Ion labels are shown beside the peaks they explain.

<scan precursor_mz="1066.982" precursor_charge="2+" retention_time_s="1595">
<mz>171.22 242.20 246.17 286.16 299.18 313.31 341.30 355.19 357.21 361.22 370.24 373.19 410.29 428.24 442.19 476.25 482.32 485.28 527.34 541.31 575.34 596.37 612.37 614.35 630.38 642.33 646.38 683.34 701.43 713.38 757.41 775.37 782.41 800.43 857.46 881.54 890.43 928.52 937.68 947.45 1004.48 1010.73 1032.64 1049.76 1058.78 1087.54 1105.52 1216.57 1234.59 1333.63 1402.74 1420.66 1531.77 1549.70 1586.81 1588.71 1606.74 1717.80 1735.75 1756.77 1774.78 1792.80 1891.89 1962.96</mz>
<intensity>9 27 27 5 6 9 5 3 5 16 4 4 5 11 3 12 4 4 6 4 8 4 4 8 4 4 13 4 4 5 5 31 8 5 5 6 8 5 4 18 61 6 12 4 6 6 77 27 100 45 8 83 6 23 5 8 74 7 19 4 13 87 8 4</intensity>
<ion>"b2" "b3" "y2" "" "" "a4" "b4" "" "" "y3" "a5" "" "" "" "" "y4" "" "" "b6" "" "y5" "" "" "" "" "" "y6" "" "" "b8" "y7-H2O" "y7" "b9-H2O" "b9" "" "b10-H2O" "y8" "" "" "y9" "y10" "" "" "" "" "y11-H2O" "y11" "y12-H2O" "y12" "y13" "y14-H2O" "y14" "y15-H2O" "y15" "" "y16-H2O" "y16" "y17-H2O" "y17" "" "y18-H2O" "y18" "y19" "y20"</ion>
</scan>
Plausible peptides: {"VAAVGEGESVETGGDEAVDDAR": "99%"}
Elemental formula: C85H137N25O39
Calculated mass: 2131.9505 Da
Bond coverage: 19 of 21
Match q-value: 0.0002
Precursor neutral mass: 2131.949 Da
Residues whose order the peaks leave open: V1-A2, A21-R22

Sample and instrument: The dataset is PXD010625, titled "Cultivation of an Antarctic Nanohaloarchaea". Sample conditions: run type: fraction series; organism: Candidatus Nanohaloarchaeum antarcticus with Halorubrum lacusprofundi (enrichment co-culture); material: cells (whole cell protein extract); extract: SDS-PAGE gel slice, in-gel trypsin digest; fraction: gel slice below 52 kDa. Protease used: trypsin. Measurements were performed with Orbitrap Fusion Lumos as the instrument. Fragment tolerance: 0.5 m/z.